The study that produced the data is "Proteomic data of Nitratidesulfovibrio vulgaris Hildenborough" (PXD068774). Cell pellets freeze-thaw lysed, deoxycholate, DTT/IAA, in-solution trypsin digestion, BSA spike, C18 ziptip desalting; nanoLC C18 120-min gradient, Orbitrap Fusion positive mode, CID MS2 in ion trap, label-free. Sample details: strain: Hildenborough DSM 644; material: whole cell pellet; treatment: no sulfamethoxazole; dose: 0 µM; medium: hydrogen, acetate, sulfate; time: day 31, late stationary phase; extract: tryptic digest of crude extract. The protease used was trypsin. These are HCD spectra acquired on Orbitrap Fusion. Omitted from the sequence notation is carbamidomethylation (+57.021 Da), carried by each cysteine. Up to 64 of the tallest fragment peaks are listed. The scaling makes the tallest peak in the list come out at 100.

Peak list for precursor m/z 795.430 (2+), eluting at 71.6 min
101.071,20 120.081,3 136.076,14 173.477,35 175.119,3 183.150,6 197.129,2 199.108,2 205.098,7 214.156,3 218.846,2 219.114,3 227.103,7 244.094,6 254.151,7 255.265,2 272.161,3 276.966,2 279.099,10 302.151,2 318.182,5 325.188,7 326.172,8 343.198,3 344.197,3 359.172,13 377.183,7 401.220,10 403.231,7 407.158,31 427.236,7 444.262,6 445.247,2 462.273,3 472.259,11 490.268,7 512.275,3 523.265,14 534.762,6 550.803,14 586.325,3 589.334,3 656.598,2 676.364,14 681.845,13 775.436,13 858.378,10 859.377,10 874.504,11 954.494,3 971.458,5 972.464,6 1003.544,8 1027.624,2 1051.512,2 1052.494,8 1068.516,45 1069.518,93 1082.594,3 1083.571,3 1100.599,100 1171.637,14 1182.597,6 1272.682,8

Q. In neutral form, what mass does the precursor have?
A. Neutral mass = 2 × (m/z − 1.00728) = 1588.845 Da.

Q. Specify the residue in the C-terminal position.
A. Lysine, K.

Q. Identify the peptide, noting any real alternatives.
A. FGLTAPEVVSSVAGQK
ID confidence: 99%

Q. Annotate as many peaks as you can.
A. {"imm(Q)": 101.071, "imm(F)": 120.081, "b2": 205.098, "GLT-H2O internal": 254.151, "GLT internal": 272.161, "b3": 318.182, "PEV internal": 326.172, "GLTA internal": 343.198, "b4-H2O": 401.220, "y4": 403.231, "a5": 462.273, "b5-H2O": 472.259, "b5": 490.268, "PEVVS internal": 512.275, "y11^2": 550.803, "y12^2": 586.325, "y6": 589.334, "y7": 676.364, "y8": 775.436, "y9": 874.504, "y10": 1003.544, "y11-H2O": 1082.594, "y11-NH3": 1083.571, "y11": 1100.599, "y12": 1171.637, "y13": 1272.682}

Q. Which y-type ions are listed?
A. y4, y6, y7, y8, y9, y10, y11, y12 and y13.